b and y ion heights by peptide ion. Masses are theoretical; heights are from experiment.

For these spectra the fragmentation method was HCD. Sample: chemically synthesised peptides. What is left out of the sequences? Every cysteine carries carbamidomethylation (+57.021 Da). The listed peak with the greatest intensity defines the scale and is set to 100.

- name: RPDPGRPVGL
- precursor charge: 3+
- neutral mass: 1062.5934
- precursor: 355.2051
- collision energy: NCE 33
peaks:
[132.102,77] = y(1)
[189.123,19] = y(2)
[254.161,33] = b(2)
[340.185,31] = b(6)^2+
[369.188,100] = b(3)
[388.712,12] = b(7)^2+
[438.246,13] = b(8)^2+
[466.757,22] = b(9)^2+
[523.262,6] = b(5)
[598.367,21] = y(6)
[695.420,8] = y(7)
$$$$

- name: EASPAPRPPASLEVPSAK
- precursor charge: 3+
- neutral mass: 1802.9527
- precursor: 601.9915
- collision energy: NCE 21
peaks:
[147.113,1] = y(1)
[201.087,9] = b(2)
[288.119,25] = b(3)
[315.676,1] = y(6)^2+
[372.219,3] = y(7)^2+
[402.235,4] = y(4)
[415.735,3] = y(8)^2+
[456.209,3] = b(5)
[501.303,4] = y(5)
[531.272,1] = b(11)^2+
[548.306,5] = y(11)^2+
[626.356,1] = y(12)^2+
[630.346,7] = y(6)
[674.883,68] = y(13)^2+
[710.401,11] = y(14)^2+
[743.430,2] = y(7)
[758.928,100] = y(15)^2+
[802.444,17] = y(16)^2+
[830.462,3] = y(8)
[837.962,1] = y(17)^2+
$$$$

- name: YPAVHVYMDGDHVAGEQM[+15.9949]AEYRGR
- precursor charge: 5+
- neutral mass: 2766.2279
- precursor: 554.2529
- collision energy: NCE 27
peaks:
[130.085,7] = y(3)^3+
[175.119,6] = y(1)
[261.123,15] = b(2)
[276.156,9] = y(4)^2+
[284.648,11] = b(5)^2+
[334.182,9] = b(6)^2+
[462.536,16] = b(12)^3+
[495.559,5] = b(13)^3+
[507.241,26] = y(13)^3+
[519.238,8] = b(14)^3+
[538.747,8] = b(9)^2+
[564.590,30] = y(15)^3+
[568.288,15] = b(5)
[581.259,7] = b(16)^3+
[602.932,21] = y(16)^3+
[606.775,35] = y(10)^2+
[624.771,9] = b(11)^2+
[642.294,100] = y(11)^2+
[646.612,37] = y(17)^3+
[691.828,27] = y(12)^2+
[693.301,15] = b(12)^2+
[700.967,37] = y(18)^3+
[733.990,14] = y(19)^3+
[779.676,13] = y(20)^3+
$$$$

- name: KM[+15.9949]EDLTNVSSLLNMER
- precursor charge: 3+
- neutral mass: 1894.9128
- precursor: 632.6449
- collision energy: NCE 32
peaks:
[175.119,24] = y(1)
[276.138,3] = b(2)
[304.162,7] = y(2)
[367.673,5] = b(6)^2+
[435.202,13] = y(3)
[474.229,13] = b(8)^2+
[520.207,12] = b(4)
[549.245,68] = y(4)
[632.322,44] = y(11)^2+
[633.291,43] = b(5)
[662.329,91] = y(5)
[688.864,3] = y(12)^2+
[734.339,18] = b(6)
[775.413,31] = y(6)
[810.898,6] = y(14)^2+
[848.382,73] = b(7)
[862.445,63] = y(7)
[947.450,8] = b(8)
[949.477,100] = y(8)
[1048.546,7] = y(9)
[1121.514,5] = b(10)
[1234.598,5] = b(11)
$$$$

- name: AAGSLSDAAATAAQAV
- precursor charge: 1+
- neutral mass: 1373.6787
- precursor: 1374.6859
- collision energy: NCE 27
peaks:
[400.219,9] = b(5)
[560.304,12] = y(6)
[602.278,40] = b(7)
[673.315,76] = b(8)
[702.378,9] = y(8)
[744.352,100] = b(9)
[773.415,13] = y(9)
[815.389,93] = b(10)
[916.437,62] = b(11)
[987.474,66] = b(12)
[1058.511,51] = b(13)
[1186.570,32] = b(14)
[1257.607,42] = b(15)
$$$$

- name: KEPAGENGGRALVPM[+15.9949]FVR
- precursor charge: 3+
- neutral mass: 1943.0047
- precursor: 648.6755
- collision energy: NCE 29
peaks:
[175.119,11] = y(1)
[258.145,9] = b(2)
[333.176,2] = y(5)^2+
[568.291,1] = y(4)
[609.842,1] = y(11)^2+
[612.299,1] = b(6)
[640.341,4] = b(13)^2+
[665.344,6] = y(5)
[666.864,7] = y(12)^2+
[731.385,2] = y(13)^2+
[759.896,13] = y(14)^2+
[762.385,1] = b(15)^2+
[764.412,2] = y(6)
[795.414,12] = y(15)^2+
[835.920,3] = b(16)^2+
[843.941,100] = y(16)^2+
[908.462,16] = y(17)^2+
$$$$

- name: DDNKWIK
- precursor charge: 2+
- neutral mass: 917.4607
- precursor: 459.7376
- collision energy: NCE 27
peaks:
[147.113,96] = y(1)
[231.061,20] = b(2)
[260.197,25] = y(2)
[330.143,2] = b(5)^2+
[344.711,100] = y(5)^2+
[345.104,6] = b(3)
[402.224,86] = y(6)^2+
[446.276,36] = y(3)
[473.199,26] = b(4)
[574.371,19] = y(4)
[659.278,49] = b(5)
[688.414,33] = y(5)
[772.362,42] = b(6)
[803.441,7] = y(6)
$$$$

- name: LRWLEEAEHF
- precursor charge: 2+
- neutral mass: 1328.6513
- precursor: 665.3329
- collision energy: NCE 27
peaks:
[166.086,18] = y(1)
[270.192,3] = b(2)
[303.145,39] = y(2)
[432.188,5] = y(3)
[449.743,2] = b(7)^2+
[503.225,5] = y(4)
[514.264,2] = b(8)^2+
[582.793,74] = b(9)^2+
[608.791,5] = y(9)^2+
[632.267,4] = y(5)
[698.398,8] = b(5)
[761.310,2] = y(6)
[827.441,14] = b(6)
[874.394,2] = y(7)
[898.478,15] = b(7)
[1027.521,100] = b(8)
[1060.473,6] = y(8)
[1164.580,6] = b(9)
$$$$

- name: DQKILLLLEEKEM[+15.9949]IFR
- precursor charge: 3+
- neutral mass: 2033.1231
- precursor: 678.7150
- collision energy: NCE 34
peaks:
[175.119,74] = y(1)
[243.140,18] = b(4)^2+
[244.093,95] = b(2)
[322.187,33] = y(2)
[356.178,3] = y(5)^2+
[356.224,12] = b(6)^2+
[372.188,28] = b(3)
[420.226,22] = y(6)^2+
[435.271,20] = y(3)
[469.308,10] = b(8)^2+
[484.747,25] = y(7)^2+
[485.272,76] = b(4)
[549.268,19] = y(8)^2+
[582.307,19] = y(4)
[598.350,46] = b(10)^2+
[598.356,46] = b(5)
[605.810,48] = y(9)^2+
[662.352,60] = y(10)^2+
[711.349,39] = y(5)
[718.895,53] = y(11)^2+
[775.437,100] = y(12)^2+
[824.524,27] = b(7)
[831.979,55] = y(13)^2+
[839.444,27] = y(6)
[896.026,32] = y(14)^2+
[937.608,4] = b(8)
[968.487,26] = y(7)
[1097.530,30] = y(8)
[1210.614,18] = y(9)
[1323.698,8] = y(10)
$$$$

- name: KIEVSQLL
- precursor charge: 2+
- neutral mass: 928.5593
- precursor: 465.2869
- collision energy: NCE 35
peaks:
[132.102,100] = y(1)
[242.186,8] = b(2)
[245.186,43] = y(2)
[279.168,4] = b(5)^2+
[343.198,1] = b(6)^2+
[371.229,21] = b(3)
[470.297,45] = b(4)
[557.329,24] = b(5)
[685.388,96] = b(6)
[798.472,26] = b(7)
$$$$

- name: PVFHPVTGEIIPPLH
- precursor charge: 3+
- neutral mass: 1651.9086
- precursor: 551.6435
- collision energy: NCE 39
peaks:
[156.077,100] = y(1)
[197.128,9] = b(2)
[232.137,8] = y(4)^2+
[269.161,10] = y(2)
[344.197,6] = b(3)
[366.214,19] = y(3)
[463.266,54] = y(4)
[481.256,18] = b(4)
[482.748,3] = b(9)^2+
[576.350,3] = y(5)
[578.309,2] = b(5)
[677.377,5] = b(6)
[835.446,5] = b(8)
[964.489,17] = b(9)
[1077.573,4] = b(10)
$$$$

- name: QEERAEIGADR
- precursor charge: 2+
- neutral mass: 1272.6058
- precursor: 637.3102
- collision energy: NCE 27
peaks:
[175.119,69] = y(1)
[418.204,9] = y(4)
[444.238,25] = y(8)^2+
[508.760,100] = y(9)^2+
[531.289,27] = y(5)
[543.252,5] = b(4)
[573.281,2] = y(10)^2+
[660.331,7] = y(6)
[731.368,11] = y(7)
[743.332,19] = b(6)
[856.416,4] = b(7)
[984.474,3] = b(9)
[1099.501,55] = b(10)
$$$$

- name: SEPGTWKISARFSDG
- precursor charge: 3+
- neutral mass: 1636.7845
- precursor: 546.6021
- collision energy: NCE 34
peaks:
[191.066,4] = y(2)
[217.082,53] = b(2)
[490.762,9] = y(9)^2+
[581.268,7] = y(5)
[583.801,9] = y(10)^2+
[634.325,8] = y(11)^2+
[652.305,13] = y(6)
[662.836,41] = y(12)^2+
[711.362,100] = y(13)^2+
[739.337,84] = y(7)
[852.421,59] = y(8)
[980.516,33] = y(9)
[1166.595,8] = y(10)
[1324.664,4] = y(12)
$$$$

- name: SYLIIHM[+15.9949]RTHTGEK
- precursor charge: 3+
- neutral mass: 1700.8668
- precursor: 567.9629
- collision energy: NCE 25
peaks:
[147.113,7] = y(1)
[251.103,30] = b(2)
[364.187,18] = b(3)
[434.225,3] = y(4)
[477.271,5] = b(4)
[488.237,4] = y(8)^2+
[556.767,13] = y(9)^2+
[613.309,37] = y(10)^2+
[669.851,60] = y(11)^2+
[726.393,100] = y(12)^2+
[778.388,8] = b(13)^2+
[807.925,3] = y(13)^2+
$$$$